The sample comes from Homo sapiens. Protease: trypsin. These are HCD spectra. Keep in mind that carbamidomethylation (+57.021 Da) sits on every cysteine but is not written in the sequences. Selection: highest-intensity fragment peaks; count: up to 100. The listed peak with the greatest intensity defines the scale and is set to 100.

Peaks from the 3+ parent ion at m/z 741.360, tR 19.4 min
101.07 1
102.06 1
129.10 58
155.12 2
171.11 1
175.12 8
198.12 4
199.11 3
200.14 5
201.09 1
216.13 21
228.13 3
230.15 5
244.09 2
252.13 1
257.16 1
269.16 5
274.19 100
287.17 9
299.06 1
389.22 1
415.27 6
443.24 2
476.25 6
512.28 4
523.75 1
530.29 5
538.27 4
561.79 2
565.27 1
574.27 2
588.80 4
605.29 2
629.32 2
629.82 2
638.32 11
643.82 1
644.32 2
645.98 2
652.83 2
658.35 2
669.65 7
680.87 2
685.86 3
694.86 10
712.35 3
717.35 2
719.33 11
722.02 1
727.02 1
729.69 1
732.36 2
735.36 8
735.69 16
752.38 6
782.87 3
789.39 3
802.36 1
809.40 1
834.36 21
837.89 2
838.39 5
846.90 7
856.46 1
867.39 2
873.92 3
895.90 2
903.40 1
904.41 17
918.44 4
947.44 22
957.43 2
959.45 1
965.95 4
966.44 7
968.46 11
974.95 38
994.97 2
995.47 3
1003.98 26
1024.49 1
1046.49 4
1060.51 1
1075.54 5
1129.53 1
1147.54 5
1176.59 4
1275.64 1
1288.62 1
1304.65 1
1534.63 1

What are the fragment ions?
y1	175.12
y2	274.19
y3	389.22
y4	476.25
y5	605.29
y6	719.33
y7	834.36
y8	947.44
y9	1075.54
y9(2+)	538.27
y10	1176.59
y10(2+)	588.80
y11	1304.65
y11(2+)	652.83
y12(2+)	717.35
y13(2+)	782.87
y14(2+)	846.90
y15(2+)	904.41
y16(2+)	968.46
y16(3+)	645.98
y17(2+)	1003.98
y17(3+)	669.65
y18(3+)	712.35
b2	216.13
b3	287.17
b4	415.27
b5	530.29
b6	658.35
b7	789.39
b8	918.44
b9	1046.49
b9(2+)	523.75
b10	1147.54
b10(2+)	574.27
b11	1275.64
b11(2+)	638.32
b12(2+)	694.86
b13(2+)	752.38
b14(2+)	809.40
b15(2+)	873.92
b17(2+)	974.95
b18(2+)	1024.49
y2-17	257.16
y11-18(2+)	643.82
y11-17(2+)	644.32
y14-18(2+)	837.89
y14-17(2+)	838.39
y15-17(2+)	895.90
y16-18(2+)	959.45
y17-18(2+)	994.97
y17-17(2+)	995.47
b2-18	198.12
b2-17	199.11
b3-18	269.16
b5-18	512.28
b10-18	1129.53
b10-18(2+)	565.27
b11-18(2+)	629.32
b12-18(2+)	685.86
b17-18(2+)	965.95
b17-17(2+)	966.44
precursor-18(3+)	735.36
precursor-17(3+)	735.69
internal KA	200.14
internal TK	230.15
internal DQ	244.09
immonium Q	101.07
immonium E	102.06
b11-18(2+) 13C	629.82

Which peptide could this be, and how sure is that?
1) SKAKDQMEQTKIDNESDVR: 99%